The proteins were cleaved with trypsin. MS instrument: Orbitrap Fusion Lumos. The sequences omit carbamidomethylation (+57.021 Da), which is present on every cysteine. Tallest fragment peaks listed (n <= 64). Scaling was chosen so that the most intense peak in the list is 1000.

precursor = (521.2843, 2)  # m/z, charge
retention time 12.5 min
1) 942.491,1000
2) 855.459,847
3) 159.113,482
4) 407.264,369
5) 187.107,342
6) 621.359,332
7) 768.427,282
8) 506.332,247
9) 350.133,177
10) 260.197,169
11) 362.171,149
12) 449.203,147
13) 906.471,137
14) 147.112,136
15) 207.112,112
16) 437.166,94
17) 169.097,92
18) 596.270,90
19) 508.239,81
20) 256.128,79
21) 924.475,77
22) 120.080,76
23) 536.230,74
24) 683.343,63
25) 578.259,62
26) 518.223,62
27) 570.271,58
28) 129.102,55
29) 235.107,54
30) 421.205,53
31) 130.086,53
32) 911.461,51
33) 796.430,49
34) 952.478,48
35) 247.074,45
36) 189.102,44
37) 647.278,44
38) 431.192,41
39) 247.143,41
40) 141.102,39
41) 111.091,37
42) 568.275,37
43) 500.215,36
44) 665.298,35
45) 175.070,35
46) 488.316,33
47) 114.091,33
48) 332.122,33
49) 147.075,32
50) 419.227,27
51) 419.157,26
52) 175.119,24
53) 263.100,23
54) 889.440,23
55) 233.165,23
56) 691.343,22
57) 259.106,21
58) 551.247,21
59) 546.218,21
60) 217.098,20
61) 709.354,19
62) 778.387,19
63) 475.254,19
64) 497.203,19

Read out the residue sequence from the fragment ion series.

A precursor at m/z 521.2843 with charge 2+ means a neutral mass of 1040.554 Da.

Stepping through the y ions from the C-terminus, beginning from water plus a proton (19.018):
y1 147.112: +128.094 = K
y2 260.197: +113.085 = L/I
y3 407.264: +147.067 = F
y4 506.332: +99.068 = V
y5 621.359: +115.027 = D
y6 768.427: +147.068 = F
y7 855.459: +87.032 = S
y8 942.491: +87.032 = S
What is left from the last y ion to MH+: 99.07 = V

b ladder, read from the N-terminal end, beginning with a proton (1.007):
b2 187.107: +186.100 = a gap that could be S + V
b4 421.205: +234.098 = a gap that could be A + Y, or F + S, or H + P
b5 536.230: +115.025 = D

VSSFDVFLK, calculated mass 1040.554 Da, is the peptide that was matched. The steps do not tell L from I, so the letters chosen there are not shown by the ladders.

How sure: 99%
Matched peaks: Imm-F 120.080 | y1-H2O 129.102 | y1-NH3 130.086 | int. SS-CO 147.075 | y1 147.112 | a2 159.113 | b2-H2O 169.097 | int. SS 175.070 | b2 187.107 | int. SF-CO 207.112 | int. SF-H2O 217.098 | int. SF 235.107 | int. VF 247.143 | b3-H2O 256.128 | y2 260.197 | int. FD 263.100 | int. SFD-H2O 332.122 | int. SFD 350.133 | int. FDV 362.171 | y3 407.264 | y7-H2O²⁺ 419.227 | b4 421.205 | int. SSFD 437.166 | int. SFDV 449.203 | int. DVFL 475.254 | y4 506.332 | a5 508.239 | b5-H2O 518.223 | b5 536.230 | y5 621.359 | y6 768.427 | y7 855.459 | y8-H2O 924.475 | y8 942.491